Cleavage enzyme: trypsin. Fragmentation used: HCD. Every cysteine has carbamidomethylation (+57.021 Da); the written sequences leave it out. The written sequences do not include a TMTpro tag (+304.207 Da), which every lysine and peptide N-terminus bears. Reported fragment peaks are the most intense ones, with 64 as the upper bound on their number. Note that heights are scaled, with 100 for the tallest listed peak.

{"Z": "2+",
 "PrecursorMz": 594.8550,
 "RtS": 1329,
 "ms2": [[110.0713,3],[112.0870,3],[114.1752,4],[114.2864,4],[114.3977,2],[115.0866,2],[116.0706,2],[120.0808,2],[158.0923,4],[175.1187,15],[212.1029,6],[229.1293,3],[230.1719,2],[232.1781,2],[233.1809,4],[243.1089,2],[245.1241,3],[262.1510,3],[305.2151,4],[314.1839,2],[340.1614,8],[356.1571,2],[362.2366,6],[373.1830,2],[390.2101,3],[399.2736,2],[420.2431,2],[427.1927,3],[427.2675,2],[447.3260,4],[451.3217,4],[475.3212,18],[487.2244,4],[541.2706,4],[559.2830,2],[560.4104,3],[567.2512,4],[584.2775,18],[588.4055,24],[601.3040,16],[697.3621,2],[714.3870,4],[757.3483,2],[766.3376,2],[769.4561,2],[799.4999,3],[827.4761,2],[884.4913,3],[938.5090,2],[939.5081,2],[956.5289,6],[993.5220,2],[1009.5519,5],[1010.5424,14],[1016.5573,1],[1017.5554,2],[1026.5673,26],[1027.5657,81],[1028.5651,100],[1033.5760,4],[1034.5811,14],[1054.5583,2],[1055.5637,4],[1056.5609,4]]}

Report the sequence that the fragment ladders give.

The precursor appears at m/z 594.8550 with charge 2+; its neutral mass is 1187.695 Da.

y ladder (C-terminus first), start = water + proton (19.018):
y1 175.1187: +156.1009 = R
y2 262.1510: +87.0323 = S
y3 390.2101: +128.0591 = Q
y5 601.3040: +211.0939 = possibly N + P
y6 714.3870: +113.0830 = L/I
y7 827.4761: +113.0891 = L/I
What is left from the last y ion to MH+: 361.23 = G with the terminal +304.21

Take a proton (1.007) as the start and read the b series from the N-terminus:
b1 362.2366: +361.2293 = G with the terminal +304.21
b2 475.3212: +113.0846 = L/I
b3 588.4055: +113.0843 = L/I
b5 799.4999: +211.0944 = possibly N + P
How far from the last b ion to MH+ minus water? 371.19 = a gap (residues unknown)

The steps fix GLL(211.0944 Da)QSR, where a mass stands for residues that they leave open. Read L as L or I.

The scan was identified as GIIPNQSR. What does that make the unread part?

PN accounts for the 211.0944 gap (calc. 211.096).
The whole peptide comes to 1187.695 Da, against 1187.695 measured.

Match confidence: 99%
Fragment assignments: 175.12 is y1 | 262.15 is y2 | 390.21 is y3 | 601.30 is y5 | 714.39 is y6 | 827.48 is y7 | 362.24 is b1 | 475.32 is b2 | 588.41 is b3 | 799.50 is b5 | 158.09 is y1-NH3 | 245.12 is y2-NH3 | 373.18 is y3-NH3 | 487.22 is y4-NH3 | 584.28 is y5-NH3 | 697.36 is y6-NH3 | 447.33 is a2 | 560.41 is a3 | 340.16 is int PNQ | 427.19 is int PNQS | 112.09 is immonium R-NH3 | 305.22 is cleaved tag